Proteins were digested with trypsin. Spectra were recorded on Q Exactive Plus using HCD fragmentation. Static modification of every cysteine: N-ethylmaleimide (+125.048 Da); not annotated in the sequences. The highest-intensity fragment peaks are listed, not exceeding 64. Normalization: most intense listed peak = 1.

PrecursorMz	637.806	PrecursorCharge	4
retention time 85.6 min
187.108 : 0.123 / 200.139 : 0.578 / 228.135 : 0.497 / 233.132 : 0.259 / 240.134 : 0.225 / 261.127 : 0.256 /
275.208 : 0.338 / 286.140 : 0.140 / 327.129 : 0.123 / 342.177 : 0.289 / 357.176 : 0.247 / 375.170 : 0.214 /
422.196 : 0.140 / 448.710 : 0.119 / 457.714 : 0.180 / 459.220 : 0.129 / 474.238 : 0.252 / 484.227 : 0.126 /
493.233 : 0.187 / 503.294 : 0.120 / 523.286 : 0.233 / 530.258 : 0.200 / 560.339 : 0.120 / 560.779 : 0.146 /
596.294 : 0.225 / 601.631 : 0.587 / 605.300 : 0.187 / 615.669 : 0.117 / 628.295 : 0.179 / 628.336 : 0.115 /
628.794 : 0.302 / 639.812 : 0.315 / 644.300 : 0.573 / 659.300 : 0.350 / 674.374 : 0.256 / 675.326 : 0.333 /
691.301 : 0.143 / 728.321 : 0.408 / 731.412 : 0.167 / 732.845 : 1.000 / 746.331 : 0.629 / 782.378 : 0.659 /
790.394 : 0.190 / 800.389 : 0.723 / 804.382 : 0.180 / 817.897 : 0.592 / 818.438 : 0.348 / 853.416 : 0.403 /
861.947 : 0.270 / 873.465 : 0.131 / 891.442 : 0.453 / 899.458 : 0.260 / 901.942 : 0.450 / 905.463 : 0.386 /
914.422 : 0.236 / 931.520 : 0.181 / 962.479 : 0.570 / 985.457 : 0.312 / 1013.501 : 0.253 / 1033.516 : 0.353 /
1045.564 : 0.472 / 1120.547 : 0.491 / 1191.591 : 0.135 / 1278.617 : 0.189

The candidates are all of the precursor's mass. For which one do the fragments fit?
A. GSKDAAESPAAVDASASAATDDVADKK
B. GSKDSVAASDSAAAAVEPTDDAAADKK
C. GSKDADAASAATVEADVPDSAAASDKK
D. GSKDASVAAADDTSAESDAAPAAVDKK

GSKDAAESPAAVDASASAATDDVADKK (A).

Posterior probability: 0.99
Fragment ions:
187.108,y3-NH3^2
240.134,int(PAA)
275.208,y2
286.140,int(AVD)
357.176,int(AAVD)
422.196,b9^2
448.710,b10-H2O^2
457.714,b10^2
459.220,b5
484.227,b11-H2O^2
493.233,b11^2
530.258,b6
560.339,y5
560.779,y11^2
596.294,y12^2
601.631,y19^3
639.812,y13^2
659.300,b7
675.326,y14^2
728.321,b8-H2O
732.845,y15^2
746.331,b8
782.378,y16^2
790.394,y7
817.897,y17^2
853.416,y18^2
891.442,y8
901.942,y19^2
914.422,b10
962.479,y9
985.457,b11
1033.516,y10
1120.547,y11
1191.591,y12
1278.617,y13